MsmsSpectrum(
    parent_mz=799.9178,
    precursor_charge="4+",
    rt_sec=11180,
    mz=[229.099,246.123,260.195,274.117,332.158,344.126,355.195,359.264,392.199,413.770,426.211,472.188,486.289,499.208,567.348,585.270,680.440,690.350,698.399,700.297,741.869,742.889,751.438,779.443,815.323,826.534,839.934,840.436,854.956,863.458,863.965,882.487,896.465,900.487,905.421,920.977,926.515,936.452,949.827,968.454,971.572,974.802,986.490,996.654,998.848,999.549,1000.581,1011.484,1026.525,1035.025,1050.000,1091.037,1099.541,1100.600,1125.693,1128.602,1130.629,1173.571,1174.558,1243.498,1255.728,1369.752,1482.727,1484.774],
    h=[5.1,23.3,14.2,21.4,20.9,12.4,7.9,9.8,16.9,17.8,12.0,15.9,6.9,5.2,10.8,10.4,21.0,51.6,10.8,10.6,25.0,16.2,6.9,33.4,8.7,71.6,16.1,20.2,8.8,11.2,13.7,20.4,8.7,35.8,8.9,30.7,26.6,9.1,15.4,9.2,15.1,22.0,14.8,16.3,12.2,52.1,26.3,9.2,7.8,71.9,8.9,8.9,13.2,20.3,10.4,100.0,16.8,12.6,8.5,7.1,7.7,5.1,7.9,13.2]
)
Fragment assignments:
1128.602	b10
1035.025	y18++
826.534	y7
999.549	b9
690.350	y18+++
900.487	b8
920.977	y16++
332.158	b3-H2O
882.487	b8-H2O
1100.600	a10
413.770	y7++
742.889	y13++
949.827	y25+++
986.490	y17++
260.195	y2
863.965	y15++ isotope
1484.774	y13
1099.541	y19++
344.126	internal PMD
998.848	y26+++
863.458	y15++
567.348	internal PEKLV
700.297	internal PMDQLD
585.270	internal PMDQL
1125.693	y10
359.264	y3
1091.037	y19-NH3++
854.956	y15-NH3++
355.195	internal PEK
229.099	internal PM
1369.752	y12
Rank 1: TTFPRPVTVEPMDQLDDEEGLPEKLVIK
Reliability: confident, 99%
Modified residues: none | Elemental formula: C142H230N34O47S | Mass error: +1.5 ppm | Matched intensity: 60% | Source protein: Non-POU domain-containing octamer-binding protein (NONO, Q15233) | Residues: 216-243 | Taxon: Homo sapiens

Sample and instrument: The biological material was derived from Homo sapiens. Experimental condition: strain: K562; treatment: none (nuclear proteome); extract: nuclear extract, FASP digest; method: label-free, UPS2 spike-in. Tandem mass spectra were obtained by HCD.